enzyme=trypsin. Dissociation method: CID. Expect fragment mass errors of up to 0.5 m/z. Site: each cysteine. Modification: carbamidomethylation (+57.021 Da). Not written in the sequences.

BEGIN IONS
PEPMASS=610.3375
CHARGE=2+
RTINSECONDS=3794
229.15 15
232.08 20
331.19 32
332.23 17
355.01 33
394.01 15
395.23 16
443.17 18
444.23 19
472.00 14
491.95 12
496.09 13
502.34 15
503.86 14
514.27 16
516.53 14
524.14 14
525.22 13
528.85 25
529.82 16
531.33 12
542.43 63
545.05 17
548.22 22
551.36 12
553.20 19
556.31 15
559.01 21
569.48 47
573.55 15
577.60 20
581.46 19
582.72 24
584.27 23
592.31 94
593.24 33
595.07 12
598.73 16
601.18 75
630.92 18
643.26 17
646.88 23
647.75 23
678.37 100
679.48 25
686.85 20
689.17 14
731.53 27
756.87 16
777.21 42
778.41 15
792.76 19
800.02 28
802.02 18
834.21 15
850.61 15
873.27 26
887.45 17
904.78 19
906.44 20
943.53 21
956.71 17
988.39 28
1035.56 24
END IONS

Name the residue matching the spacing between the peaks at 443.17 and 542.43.
The gap comes to 99.26. The residue that fits is valine (V), residue mass 99.07.

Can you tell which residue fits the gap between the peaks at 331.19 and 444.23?
Subtraction gives 113.04, which matches the residue mass of leucine or isoleucine (L/I) (113.08).

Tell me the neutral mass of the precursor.
1218.660 Da, from (m/z − 1.00728) × 2.

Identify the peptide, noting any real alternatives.
LAEEVFSIVGR
Conf.: high

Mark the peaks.
232.08 → y2
331.19 → y3
443.17 → b4
444.23 → y4
514.27 → y5-NH3 or a5
531.33 → y5
542.43 → b5
601.18 → parent-H2O²⁺
678.37 → y6
679.48 → y6 M+1
689.17 → b6
777.21 → y7
906.44 → y8
988.39 → b9
1035.56 → y9

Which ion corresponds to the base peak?
Ion: y6. m/z: 678.37. Corresponds to the last 6 residues (FSIVGR), charge 1+.

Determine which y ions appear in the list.
y2, y3, y4, y5, y6, y7, y8 and y9.